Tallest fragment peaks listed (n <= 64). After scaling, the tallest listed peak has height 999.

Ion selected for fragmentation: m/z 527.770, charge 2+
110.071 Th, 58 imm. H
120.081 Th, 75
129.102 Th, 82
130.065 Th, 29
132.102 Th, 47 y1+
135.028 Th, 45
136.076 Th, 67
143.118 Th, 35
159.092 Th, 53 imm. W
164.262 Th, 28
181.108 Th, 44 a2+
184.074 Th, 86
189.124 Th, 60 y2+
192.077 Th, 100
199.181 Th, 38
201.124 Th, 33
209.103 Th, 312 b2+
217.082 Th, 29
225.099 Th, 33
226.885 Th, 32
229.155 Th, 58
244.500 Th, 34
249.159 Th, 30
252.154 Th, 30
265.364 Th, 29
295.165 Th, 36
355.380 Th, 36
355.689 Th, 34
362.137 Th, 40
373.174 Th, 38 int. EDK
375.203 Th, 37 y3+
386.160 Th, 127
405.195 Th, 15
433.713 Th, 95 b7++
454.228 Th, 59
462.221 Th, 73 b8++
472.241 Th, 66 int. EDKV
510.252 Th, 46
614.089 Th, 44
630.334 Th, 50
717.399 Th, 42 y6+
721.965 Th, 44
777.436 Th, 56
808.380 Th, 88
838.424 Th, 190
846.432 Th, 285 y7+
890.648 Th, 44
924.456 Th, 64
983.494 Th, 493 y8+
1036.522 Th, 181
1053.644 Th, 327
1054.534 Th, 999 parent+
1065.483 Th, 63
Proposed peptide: AHEDKVWGL
Posterior probability: 0.99
Chemical formula: C48H71N13O14
Theoretical neutral mass: 1053.5243 Da
Matched intensity: 53%
Cleavages seen: 6 of 8
Species: Homo sapiens

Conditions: The sample material stems from Homo sapiens. Sample conditions: material: primary tumor tissue (colon); clinical group: colorectal adenocarcinoma; extract: HLA class I peptides (W6/32 immunoprecipitation). Take into account that no protease digestion was applied to these peptides. Acquisition was done on Orbitrap Ascend.